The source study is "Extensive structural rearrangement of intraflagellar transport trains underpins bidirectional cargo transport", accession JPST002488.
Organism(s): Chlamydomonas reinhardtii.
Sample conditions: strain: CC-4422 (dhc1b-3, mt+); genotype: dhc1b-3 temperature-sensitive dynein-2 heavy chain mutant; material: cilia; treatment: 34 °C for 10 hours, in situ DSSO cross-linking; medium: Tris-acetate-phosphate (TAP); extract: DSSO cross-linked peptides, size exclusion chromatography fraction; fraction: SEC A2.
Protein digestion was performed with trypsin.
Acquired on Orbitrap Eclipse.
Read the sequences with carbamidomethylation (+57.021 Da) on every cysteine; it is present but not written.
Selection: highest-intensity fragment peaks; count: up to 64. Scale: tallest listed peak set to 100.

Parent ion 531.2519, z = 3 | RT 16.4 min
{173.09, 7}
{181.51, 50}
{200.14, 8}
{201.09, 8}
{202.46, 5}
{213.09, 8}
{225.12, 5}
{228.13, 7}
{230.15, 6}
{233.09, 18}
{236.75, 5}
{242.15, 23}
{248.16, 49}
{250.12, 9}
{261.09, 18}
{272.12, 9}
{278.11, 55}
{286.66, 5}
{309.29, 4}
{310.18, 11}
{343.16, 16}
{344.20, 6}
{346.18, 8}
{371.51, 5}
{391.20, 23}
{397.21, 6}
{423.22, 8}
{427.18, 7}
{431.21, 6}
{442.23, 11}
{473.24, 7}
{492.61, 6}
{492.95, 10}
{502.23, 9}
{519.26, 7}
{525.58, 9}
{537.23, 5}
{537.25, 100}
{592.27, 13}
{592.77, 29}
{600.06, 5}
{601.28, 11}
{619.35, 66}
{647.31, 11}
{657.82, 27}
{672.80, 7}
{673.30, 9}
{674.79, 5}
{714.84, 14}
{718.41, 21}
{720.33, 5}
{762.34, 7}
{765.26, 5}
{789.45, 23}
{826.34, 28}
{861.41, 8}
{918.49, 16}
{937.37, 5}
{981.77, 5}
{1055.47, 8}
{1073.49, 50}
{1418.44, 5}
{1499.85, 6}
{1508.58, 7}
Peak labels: 173.09: y3-18^2+; 200.14: internal NL-28; 213.09: internal PD; 228.13: internal NL; 230.15: y2-18; 242.15: internal LQ; 248.16: y2; 250.12: a2; 261.09: b2-17; 278.11: b2; 391.20: b3; 427.18: internal PDVD; 431.21: y7^2+; 502.23: b4-17; 519.26: b4; 525.58: precursor-17^3+; 537.25: y9^2+; 592.27: y10-18^2+; 592.77: y10-17^2+; 601.28: y10^2+; 647.31: y5; 657.82: y11^2+; 672.80: b11^2+; 673.30: b11^2+ M+1; 714.84: y12^2+; 762.34: y6; 861.41: y7; 1055.47: y9-18; 1073.49: y9
What it could be: {"YNLQPDVDHFDTK": "secure, 99%"}
Modifications: none; Formula: C71H102N18O24; Monoisotopic mass: 1590.7314 Da; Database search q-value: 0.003; Protein match: Central pair complex 1 (CPC1, Q6J4H1); Species: Chlamydomonas reinhardtii; Precursor neutral mass: 1590.734 Da